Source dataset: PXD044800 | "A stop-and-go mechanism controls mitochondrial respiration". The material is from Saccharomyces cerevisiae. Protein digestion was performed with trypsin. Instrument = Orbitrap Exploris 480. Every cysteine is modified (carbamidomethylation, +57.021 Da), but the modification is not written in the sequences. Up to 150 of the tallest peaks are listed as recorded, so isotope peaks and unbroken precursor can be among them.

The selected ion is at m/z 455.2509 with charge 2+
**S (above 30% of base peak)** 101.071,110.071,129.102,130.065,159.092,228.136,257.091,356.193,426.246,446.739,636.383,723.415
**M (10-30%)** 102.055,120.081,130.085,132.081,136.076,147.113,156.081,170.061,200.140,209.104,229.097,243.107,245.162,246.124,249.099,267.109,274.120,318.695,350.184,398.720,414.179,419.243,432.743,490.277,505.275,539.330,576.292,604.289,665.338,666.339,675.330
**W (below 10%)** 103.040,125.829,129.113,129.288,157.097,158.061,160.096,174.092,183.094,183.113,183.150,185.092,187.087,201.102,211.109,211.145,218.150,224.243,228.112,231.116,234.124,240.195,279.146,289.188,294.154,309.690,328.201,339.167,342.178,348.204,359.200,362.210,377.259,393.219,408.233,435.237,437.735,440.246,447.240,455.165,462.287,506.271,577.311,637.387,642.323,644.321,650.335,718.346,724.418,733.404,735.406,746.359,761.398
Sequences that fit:
1. WSPLHAAK	firm, 99%
Elemental formula: C43H64N12O10; Error: +0.5 ppm; Share of listed intensity explained: 43%; Protein: Large ribosomal subunit protein mL43 (MRPL51, Q06090); Location: 129-136; Precursor neutral mass: 908.487 Da; Specificity: one end was not made by the enzyme; Order taken from the database: none
What each peak is: 110.071 [imm. H]; 129.102 [y1-H2O]; 130.085 [y1-NH3]; 147.113 [y1]; 159.092 [imm. W]; 160.096 [imm. W 13C]; 200.140 [y2-H2O]; 218.150 [y2]; 246.124 [a2]; 274.120 [b2]; 289.188 [y3]; 318.695 [y6++]; 348.204 [internal-PLH]; 362.210 [y7++]; 408.233 [y4-H2O]; 419.243 [internal-PLHA]; 426.246 [y4]; 435.237 [internal-SPLH]; 446.739 [p-NH3++]; 447.240 [p-NH3++ 13C]; 490.277 [internal-PLHAA]; 539.330 [y5]; 636.383 [y6]; 637.387 [y6 13C]; 723.415 [y7]; 724.418 [y7 13C]